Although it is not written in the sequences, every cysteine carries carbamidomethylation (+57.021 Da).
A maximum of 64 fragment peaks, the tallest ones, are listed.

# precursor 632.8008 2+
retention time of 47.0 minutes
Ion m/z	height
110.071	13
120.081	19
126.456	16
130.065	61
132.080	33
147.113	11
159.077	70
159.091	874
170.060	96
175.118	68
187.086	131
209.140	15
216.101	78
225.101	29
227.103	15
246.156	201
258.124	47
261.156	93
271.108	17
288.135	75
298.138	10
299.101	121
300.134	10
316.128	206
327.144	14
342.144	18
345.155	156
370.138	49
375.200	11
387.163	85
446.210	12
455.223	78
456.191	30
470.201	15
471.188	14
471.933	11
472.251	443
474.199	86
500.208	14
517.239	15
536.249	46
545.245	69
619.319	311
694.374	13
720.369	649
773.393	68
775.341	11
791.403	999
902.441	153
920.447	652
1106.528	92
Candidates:
#1 SAWEATFPEAR	very strong
Precursor error: -1.1 ppm
Matched intensity: 84%
Bond coverage: 9 of 10
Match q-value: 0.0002
From protein: Amidase domain-containing protein (SMACR_07005, A0A8S8ZT19)
Position in protein: 563-573
Protein's organism: Sordaria macrospora
Explained peaks: y1 (175.118), y2 (246.156), y3 (375.200), y4 (472.251), y5 (619.319), y6 (720.369), y7 (791.403), y8 (920.447), y9 (1106.528), b2 (159.077), b3 (345.155), b4 (474.199), y4-NH3 (455.223), y7-H2O (773.393), y8-H2O (902.441), b3-H2O (327.144), b4-H2O (456.191), b7-H2O (775.341), internal PE (227.103), internal AW (258.124), internal WE-CO (288.135), internal PEA (298.138), internal WE (316.128), internal AWE (387.163), Imm-F (120.081), Imm-W (159.091)

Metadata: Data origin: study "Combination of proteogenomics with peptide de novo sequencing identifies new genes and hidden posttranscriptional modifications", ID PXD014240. The sample was obtained from Sordaria macrospora. Digestion protease: trypsin.